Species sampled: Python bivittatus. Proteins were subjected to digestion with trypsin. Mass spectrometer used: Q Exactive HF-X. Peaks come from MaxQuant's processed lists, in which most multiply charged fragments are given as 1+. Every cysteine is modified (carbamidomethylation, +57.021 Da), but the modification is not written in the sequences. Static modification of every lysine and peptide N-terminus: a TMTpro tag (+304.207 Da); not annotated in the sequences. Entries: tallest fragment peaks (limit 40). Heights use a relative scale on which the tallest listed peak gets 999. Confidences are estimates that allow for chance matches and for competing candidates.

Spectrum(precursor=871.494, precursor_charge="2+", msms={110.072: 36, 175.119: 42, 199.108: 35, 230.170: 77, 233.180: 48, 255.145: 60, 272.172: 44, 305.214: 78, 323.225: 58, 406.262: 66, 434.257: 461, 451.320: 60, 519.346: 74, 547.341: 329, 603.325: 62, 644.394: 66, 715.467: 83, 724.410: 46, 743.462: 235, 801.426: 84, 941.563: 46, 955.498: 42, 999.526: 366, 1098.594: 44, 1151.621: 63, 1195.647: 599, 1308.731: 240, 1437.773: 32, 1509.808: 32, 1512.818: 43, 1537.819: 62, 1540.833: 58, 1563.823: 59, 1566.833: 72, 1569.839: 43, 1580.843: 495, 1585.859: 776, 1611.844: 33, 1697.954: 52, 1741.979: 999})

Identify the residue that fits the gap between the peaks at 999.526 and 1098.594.
The distance between the peaks is 99.068, which fits the residue mass of valine (V), 99.068.

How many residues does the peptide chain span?
13 residues.

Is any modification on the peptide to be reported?
No, nothing to report.

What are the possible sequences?
#1 ELPVPTPTPSFPR [near certain, 99%]

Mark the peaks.
y1 (175.119), y2 (272.172), y5 (603.325), y7 (801.426), y9 (999.526), y10 (1098.594), y11 (1195.647), y12 (1308.731), b1 (434.257), b2 (547.341), b3 (644.394), b4 (743.462), b6 (941.563), y2-NH3 (255.145), a1 (406.262), a2 (519.346), a4 (715.467), precursor (1741.979), int. PT (199.108), tag ion (305.214)